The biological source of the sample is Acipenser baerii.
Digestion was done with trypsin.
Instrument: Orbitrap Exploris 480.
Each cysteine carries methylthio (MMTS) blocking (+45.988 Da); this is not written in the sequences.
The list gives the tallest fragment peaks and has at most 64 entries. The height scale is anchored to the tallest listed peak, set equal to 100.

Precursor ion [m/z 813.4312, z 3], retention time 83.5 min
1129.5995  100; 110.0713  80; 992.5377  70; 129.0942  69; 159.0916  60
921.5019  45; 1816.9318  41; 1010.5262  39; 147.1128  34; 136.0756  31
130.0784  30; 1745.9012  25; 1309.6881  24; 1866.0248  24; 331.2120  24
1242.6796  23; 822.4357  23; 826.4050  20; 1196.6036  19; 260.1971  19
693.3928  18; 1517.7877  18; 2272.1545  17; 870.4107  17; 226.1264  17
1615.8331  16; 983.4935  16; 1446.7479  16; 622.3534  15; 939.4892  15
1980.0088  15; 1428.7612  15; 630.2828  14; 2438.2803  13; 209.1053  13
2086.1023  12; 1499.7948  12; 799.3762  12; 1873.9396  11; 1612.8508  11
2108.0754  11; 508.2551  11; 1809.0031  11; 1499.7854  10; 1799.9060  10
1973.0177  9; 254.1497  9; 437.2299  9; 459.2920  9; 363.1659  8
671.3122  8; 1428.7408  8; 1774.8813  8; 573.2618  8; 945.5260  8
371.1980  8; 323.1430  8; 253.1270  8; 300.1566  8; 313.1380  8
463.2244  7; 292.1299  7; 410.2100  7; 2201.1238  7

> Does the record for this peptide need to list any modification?
None to report.

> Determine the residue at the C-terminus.
It is lysine (K).

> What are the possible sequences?
GASDNKGPVLAWLHAVEAYQALK
Confidence: very high

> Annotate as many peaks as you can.
110.0713: Imm-H, 136.0756: Imm-Y, 147.1128: y1, 159.0916: Imm-W, 254.1497: GPV internal, 260.1971: y2, 292.1299: YQ internal, 300.1566: AVE internal, 363.1659: AYQ internal, 437.2299: WLH internal, 459.2920: y4, 573.2618: b6, 622.3534: y5, 630.2828: b7, 693.3928: y6, 822.4357: y7, 826.4050: b9, 921.5019: y8, 939.4892: b10, 992.5377: y9, 1010.5262: b11, 1129.5995: y10, 1196.6036: b12, 1242.6796: y11, 1309.6881: b13, 1428.7408: b14-H2O, 1428.7612: y12, 1446.7479: b14, 1499.7854: b15-H2O, 1499.7948: y13, 1517.7877: b15, 1745.9012: b17, 1799.9060: b18-NH3, 1809.0031: y16, 1816.9318: b18, 1866.0248: y17, 1980.0088: b19, 2438.2803: precursor

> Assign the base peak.
m/z 1129.5995 corresponds to y10, i.e. the last 10 residues (HAVEAYQALK), charge 1+.